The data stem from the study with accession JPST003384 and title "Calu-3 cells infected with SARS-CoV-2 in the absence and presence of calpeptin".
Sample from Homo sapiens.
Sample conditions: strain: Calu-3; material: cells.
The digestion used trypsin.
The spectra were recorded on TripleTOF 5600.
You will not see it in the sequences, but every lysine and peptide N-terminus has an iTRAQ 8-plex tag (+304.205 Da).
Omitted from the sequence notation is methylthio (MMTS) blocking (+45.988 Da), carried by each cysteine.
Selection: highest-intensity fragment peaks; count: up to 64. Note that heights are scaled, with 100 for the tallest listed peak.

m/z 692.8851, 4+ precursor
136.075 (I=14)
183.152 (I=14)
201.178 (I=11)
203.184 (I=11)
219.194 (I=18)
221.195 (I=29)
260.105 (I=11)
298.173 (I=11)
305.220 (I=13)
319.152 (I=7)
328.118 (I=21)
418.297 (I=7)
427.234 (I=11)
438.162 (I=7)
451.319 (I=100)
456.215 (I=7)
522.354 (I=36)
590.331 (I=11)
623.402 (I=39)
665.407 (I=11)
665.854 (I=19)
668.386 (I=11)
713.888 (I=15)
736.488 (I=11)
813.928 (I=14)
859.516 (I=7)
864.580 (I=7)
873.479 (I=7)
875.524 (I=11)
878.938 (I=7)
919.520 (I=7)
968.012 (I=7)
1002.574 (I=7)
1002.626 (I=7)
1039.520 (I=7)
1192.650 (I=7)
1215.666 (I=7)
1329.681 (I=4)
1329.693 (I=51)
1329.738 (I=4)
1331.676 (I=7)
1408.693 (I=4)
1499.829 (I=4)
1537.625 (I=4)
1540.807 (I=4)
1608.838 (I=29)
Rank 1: RNVTVQPDDPISFMQLTAK (prob. 90%)
PTMs: only the fixed ones
Formula: C108[13C]14H202N32[15N]2O36S
Calculated monoisotopic mass: 2767.5152 Da
Matched intensity: 47%
Backbone bonds with an ion: 7 of 18
Peak assignments:
451.32	y1
1329.69	b9
623.40	y3
522.35	y2
1608.84	b12-H2O
713.89	b10++
813.93	b12++
260.11	internal-MQ
736.49	y4